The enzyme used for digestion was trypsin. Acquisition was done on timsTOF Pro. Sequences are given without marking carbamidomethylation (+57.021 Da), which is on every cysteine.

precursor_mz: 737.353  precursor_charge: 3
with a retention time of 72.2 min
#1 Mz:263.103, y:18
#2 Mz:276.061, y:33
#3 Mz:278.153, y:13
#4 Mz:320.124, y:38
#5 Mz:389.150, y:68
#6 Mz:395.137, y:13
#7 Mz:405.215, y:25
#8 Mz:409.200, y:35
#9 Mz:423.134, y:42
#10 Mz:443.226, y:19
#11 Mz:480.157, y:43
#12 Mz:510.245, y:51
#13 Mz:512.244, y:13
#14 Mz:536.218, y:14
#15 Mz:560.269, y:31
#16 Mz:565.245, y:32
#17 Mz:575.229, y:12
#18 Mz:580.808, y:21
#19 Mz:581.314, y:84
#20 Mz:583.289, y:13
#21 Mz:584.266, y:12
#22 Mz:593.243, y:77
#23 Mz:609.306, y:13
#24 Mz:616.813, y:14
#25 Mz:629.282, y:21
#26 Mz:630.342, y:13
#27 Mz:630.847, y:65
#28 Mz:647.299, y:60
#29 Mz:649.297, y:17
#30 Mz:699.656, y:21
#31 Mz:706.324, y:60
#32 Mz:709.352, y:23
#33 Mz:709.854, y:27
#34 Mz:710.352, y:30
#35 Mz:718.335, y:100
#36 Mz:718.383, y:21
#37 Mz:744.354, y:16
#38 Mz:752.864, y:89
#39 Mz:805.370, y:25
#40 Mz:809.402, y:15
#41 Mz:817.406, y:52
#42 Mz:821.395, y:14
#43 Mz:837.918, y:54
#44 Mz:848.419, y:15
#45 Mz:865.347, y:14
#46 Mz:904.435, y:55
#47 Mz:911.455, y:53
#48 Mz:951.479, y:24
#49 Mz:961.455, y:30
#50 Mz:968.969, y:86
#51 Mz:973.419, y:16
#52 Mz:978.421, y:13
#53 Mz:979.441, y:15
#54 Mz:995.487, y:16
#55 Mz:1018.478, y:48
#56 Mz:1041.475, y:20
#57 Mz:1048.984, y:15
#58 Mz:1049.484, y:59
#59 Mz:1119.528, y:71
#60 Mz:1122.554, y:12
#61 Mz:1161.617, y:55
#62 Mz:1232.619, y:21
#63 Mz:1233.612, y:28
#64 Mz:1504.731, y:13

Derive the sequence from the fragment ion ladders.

Precursor record: m/z 737.353 | charge 3+ | neutral mass 2209.037 Da.

From a start of water plus a proton (19.018), the y ions read from the C-terminal end:
y2 278.153: +259.135 = a gap that may be K + M (this step gives no order)
y3 409.200: +131.047 = M
y4 510.245: +101.045 = T
y5 647.299: +137.054 = H
y6 718.335: +71.036 = A
y7 817.406: +99.071 = V
y8 904.435: +87.029 = S
y9 1018.478: +114.043 = N
y10 1119.528: +101.050 = T
y11 1232.619: +113.091 = L/I
y? 1504.731: +272.112 = a gap that this step does not resolve
What is left from the last y ion to MH+: 705.31 = a gap that this step does not resolve

b series read N-terminus first; origin at a proton (1.007):
b? 389.150: +388.143 = a gap that this step does not resolve
b? 536.218: +147.068 = F
b? 593.243: +57.025 = G
b? 706.324: +113.081 = L/I
b? 978.421: +272.097 = a gap that this step does not resolve

Together the steps give [388.143]FGL[272.097]LTNSVAHTM[259.135], with each open stretch written as its mass. I and L are not distinguished.

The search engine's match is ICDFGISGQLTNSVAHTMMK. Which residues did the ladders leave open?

388.143 = IC(+57.02)D (calculated 388.142)
272.097 = SGQ (calculated 272.112)
259.135 = MK (calculated 259.135)
Total: 2209.033 Da calculated, 2209.037 Da from the precursor.

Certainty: almost certain
Identified fragments: y6 at 718.335, y14++ at 752.864, y18++ at 968.969, b5 at 593.243, y10 at 1119.528, b3 at 389.150, y5 at 647.299, b6 at 706.324, y8 at 904.435, y16++ at 837.918, y17++ at 911.455, y7 at 817.406, y4 at 510.245, y9 at 1018.478, int CDFG at 480.157, int CDF at 423.134, int DFG at 320.124, y3 at 409.200, a5 at 565.245, y10++ at 560.269, y13++ 13C2 at 710.352, y11 13C at 1233.612, y13++ 13C at 709.854, int FGIS at 405.215, y13++ at 709.352, y11 at 1232.619, y5-H2O at 629.282, y19+++ at 699.656, int DF at 263.103, y14-NH3++ at 744.354, y15++ at 809.402, y19++ at 1048.984, b4 at 536.218, y11++ at 616.813, y2 at 278.153, b9 at 978.421, y14 at 1504.731, b5-H2O at 575.229